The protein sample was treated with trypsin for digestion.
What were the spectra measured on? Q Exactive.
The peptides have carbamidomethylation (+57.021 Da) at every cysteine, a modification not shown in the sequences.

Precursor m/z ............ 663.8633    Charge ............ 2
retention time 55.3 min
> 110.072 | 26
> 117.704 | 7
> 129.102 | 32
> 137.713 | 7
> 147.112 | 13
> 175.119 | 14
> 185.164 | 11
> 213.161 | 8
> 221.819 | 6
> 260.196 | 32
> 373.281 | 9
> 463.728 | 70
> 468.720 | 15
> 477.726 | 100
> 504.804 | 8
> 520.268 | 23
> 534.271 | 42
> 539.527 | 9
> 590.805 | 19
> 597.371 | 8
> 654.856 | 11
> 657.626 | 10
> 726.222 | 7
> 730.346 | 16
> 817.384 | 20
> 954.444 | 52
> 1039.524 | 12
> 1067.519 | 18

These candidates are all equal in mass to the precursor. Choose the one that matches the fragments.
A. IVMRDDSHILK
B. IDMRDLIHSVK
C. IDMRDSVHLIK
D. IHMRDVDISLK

A, peptide IVMRDDSHILK.

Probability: 0.99
Assigned peaks: 477.726 b8++; 954.444 b8; 534.271 b9++; 260.196 y2; 129.102 y1-H2O; 110.072 immonium H; 817.384 b7; 590.805 b10++; 1067.519 b9; 730.346 b6; 468.720 b8-H2O++; 147.112 y1; 654.856 parent-H2O++; 185.164 a2; 373.281 y3; 213.161 b2; 597.371 y5